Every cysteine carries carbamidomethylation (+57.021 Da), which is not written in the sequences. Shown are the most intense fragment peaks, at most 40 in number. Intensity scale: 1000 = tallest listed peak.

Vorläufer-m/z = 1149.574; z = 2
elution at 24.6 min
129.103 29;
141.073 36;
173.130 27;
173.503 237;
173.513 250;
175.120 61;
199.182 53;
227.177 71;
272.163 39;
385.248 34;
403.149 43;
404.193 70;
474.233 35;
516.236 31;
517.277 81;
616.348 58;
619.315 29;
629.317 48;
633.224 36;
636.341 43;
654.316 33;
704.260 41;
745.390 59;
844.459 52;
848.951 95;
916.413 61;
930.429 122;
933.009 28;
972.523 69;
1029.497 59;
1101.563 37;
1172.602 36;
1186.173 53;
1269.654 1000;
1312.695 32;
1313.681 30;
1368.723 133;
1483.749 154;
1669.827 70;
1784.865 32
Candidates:
1. LLASEDWDVPAEQVEVINDR 0.99
Molecular formula: C100H156N26O36
Calculated monoisotopic mass: 2297.1176 Da
Intensity explained: 69%
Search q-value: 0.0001
Protein match: Phosphoacetylglucosamine mutase (PCM1, P38628)
Protein positions: 240-259
Protein's organism: Saccharomyces cerevisiae
Order not fixed by the main ion series: A3-S4, N18-D19
Peaks accounted for:
- y1+, 175.120
- a2+, 199.182
- b2+, 227.177
- internal LAS, 272.163
- b4+, 385.248
- internal ASED, 403.149
- y3+, 404.193
- y4+, 517.277
- y5+, 616.348
- b6+, 629.317
- internal PAEQVE, 654.316
- y6+, 745.390
- y7+, 844.459
- b8+, 930.429
- y8+, 972.523
- b9+, 1029.497
- y9+, 1101.563
- y10+, 1172.602
- y11+, 1269.654
- y12+, 1368.723
- y13+, 1483.749
- y14+, 1669.827
- y15+, 1784.865

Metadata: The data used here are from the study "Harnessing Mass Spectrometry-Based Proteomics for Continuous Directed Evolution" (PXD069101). organism=Saccharomyces cerevisiae. Sample details: method: nano C18 LC, Orbitrap Fusion DDA, label-free. The proteins underwent trypsin digestion. Fragmentation method: HCD.